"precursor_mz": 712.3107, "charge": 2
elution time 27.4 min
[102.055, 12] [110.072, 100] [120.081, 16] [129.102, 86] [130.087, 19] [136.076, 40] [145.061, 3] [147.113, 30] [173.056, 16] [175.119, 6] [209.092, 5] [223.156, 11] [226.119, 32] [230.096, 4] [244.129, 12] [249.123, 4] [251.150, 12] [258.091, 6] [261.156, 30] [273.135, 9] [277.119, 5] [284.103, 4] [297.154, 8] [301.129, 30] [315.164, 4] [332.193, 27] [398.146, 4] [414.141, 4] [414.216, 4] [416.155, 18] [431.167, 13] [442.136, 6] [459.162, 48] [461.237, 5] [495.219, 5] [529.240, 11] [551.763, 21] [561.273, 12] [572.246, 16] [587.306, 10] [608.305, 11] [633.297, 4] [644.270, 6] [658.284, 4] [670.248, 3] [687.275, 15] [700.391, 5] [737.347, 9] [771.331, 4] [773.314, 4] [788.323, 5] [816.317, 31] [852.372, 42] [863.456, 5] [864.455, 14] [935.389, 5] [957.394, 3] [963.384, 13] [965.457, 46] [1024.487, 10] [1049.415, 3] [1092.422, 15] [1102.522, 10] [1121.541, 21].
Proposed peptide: [Carbamyl]-DYHLDEFEANK
Assignment confidence: 85%
Runners-up: none close
Bonds covered: 10 of 10
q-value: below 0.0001
Protein match: Myoferlin (Myof, Q69ZN7)
Taxon: Mus musculus
Neutral mass: 1422.607 Da
Ion assignments:
* 102.055 = immonium E
* 110.072 = immonium H
* 120.081 = immonium F
* 129.102 = y1-H2O
* 130.087 = y1-NH3
* 136.076 = immonium Y
* 147.113 = y1
* 223.156 = int HL-CO
* 244.129 = y2-NH3
* 249.123 = int EF-CO
* 251.150 = int HL
* 261.156 = y2
* 273.135 = int YH-CO
* 277.119 = int EF
* 301.129 = int YH
* 315.164 = y3-NH3
* 332.193 = y3
* 414.216 = int YHL
* 431.167 = a3
* 459.162 = b3
* 461.237 = y4
* 495.219 = int HLDE
* 529.240 = int YHLD
* 551.763 = y9 2+
* 572.246 = b4
* 608.305 = y5
* 633.297 = y10 2+
* 687.275 = b5
* 737.347 = y6
* 788.323 = a6
* 816.317 = b6
* 852.372 = y7
* 935.389 = a7
* 963.384 = b7
* 965.457 = y8
* 1092.422 = b8
* 1102.522 = y9

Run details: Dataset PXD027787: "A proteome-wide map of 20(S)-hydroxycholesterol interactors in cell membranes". organism=Mus musculus. Experimental condition: strain: NIH3T3; material: cell lysate; extract: biotinylated 20(S)-hydroxycholesterol probe pulldown. Digested with trypsin. The method of fragmentation was HCD.